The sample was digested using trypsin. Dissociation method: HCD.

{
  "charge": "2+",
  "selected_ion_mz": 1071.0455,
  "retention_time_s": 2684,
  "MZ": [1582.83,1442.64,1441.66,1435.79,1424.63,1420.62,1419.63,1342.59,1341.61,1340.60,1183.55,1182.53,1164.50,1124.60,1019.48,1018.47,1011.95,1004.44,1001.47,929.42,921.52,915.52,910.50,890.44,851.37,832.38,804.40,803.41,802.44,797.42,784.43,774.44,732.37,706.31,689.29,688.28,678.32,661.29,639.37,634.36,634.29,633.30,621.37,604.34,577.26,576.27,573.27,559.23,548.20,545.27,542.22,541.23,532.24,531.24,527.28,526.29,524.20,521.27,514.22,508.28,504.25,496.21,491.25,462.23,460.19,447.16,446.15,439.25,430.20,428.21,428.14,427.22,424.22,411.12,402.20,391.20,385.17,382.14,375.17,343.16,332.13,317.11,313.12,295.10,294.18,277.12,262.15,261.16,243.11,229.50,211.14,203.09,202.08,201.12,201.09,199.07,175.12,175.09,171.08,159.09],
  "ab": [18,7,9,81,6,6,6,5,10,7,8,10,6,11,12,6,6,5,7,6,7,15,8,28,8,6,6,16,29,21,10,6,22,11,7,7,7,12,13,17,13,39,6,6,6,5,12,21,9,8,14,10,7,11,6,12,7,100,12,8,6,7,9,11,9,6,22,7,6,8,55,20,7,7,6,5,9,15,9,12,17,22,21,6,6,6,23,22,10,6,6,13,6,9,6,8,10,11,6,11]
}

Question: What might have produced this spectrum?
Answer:
* ESNDLFPTIDVLYLPYNK (confident, 99%)

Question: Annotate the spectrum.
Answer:
199.07 → b2-18
261.16 → y2
313.12 → b3-18
317.11 → internal SND
343.16 → internal NDL
375.17 → internal PYN
424.22 → y3
428.14 → b4-18
446.15 → b4
491.25 → internal DVLY
504.25 → y4-17
521.27 → y4
526.29 → internal PTIDV
531.24 → a5
541.23 → b5-18
542.22 → b5-17
559.23 → b5
634.36 → y5
639.37 → internal PTIDVL
688.28 → b6-18
689.29 → b6-17
706.31 → b6
797.42 → y6
910.50 → y7
1124.60 → y9
1435.79 → y12
1582.83 → y13

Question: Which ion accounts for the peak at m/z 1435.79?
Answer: At m/z 1435.79 the ion is y12, which denotes the last 12 residues (PTIDVLYLPYNK), charge 1+.

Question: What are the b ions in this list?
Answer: b4, b5 and b6.

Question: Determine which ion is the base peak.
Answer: m/z 521.27 is assigned as y4, that is, the last 4 residues (PYNK), charge 1+.

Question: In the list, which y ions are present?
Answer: y2, y3, y4, y5, y6, y7, y9, y12 and y13.